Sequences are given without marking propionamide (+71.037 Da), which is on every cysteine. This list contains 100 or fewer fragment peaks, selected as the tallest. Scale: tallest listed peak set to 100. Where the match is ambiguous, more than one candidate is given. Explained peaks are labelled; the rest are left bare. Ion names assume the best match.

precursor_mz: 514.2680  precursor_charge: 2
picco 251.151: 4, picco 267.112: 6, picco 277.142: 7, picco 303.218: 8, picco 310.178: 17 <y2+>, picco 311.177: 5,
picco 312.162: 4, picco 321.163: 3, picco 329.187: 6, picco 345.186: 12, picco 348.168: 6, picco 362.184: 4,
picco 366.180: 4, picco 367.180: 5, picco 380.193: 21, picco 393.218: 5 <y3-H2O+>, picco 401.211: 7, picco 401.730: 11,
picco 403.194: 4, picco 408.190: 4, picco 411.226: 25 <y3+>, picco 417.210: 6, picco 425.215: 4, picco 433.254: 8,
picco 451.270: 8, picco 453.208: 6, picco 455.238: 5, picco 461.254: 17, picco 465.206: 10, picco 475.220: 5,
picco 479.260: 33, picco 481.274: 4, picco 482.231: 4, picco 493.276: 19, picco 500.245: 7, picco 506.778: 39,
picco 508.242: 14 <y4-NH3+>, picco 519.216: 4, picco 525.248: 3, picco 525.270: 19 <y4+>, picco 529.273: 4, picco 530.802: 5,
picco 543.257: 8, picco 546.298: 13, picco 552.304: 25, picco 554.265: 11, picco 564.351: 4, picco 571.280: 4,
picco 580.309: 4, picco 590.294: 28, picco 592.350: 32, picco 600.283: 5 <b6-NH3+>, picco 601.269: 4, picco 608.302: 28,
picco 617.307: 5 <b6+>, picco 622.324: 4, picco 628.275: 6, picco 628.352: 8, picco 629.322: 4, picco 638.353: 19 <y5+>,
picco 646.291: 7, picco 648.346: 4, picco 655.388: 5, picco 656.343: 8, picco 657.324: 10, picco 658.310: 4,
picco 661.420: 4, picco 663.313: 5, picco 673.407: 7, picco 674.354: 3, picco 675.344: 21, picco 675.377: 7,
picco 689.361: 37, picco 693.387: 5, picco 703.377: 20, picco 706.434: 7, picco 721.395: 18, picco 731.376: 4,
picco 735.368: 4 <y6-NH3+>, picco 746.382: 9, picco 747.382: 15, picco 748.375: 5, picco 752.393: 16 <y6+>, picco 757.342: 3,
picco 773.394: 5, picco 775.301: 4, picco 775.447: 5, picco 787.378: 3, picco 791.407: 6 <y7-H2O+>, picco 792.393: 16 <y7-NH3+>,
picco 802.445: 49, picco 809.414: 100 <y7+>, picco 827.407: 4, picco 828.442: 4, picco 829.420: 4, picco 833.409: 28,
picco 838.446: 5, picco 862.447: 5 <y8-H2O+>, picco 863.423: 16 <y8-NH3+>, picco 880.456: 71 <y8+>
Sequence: FAGNLNTYK (almost certain)
Mods: none
Elemental formula: C47H70N12O14
Mass error: +7.8 ppm
Bonds covered: 7 of 8
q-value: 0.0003
Protein match: ATP-dependent 6-phosphofructokinase, platelet type (PFKP, Q01813)
Protein positions: 387-395
Peptide ends: one end was not made by the enzyme

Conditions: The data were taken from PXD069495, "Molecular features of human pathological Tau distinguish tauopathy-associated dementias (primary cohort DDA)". Source organism: Homo sapiens. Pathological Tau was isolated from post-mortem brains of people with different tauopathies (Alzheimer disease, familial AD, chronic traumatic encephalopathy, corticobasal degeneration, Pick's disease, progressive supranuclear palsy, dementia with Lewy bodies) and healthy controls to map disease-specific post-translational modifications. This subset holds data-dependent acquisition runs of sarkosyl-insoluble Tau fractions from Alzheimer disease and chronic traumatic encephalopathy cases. Recorded for this sample: material: cerebral cortex; clinical group: chronic traumatic encephalopathy; extract: sarkosyl-insoluble fraction. The digesting enzyme was trypsin. Mass spectrometer: timsTOF Pro.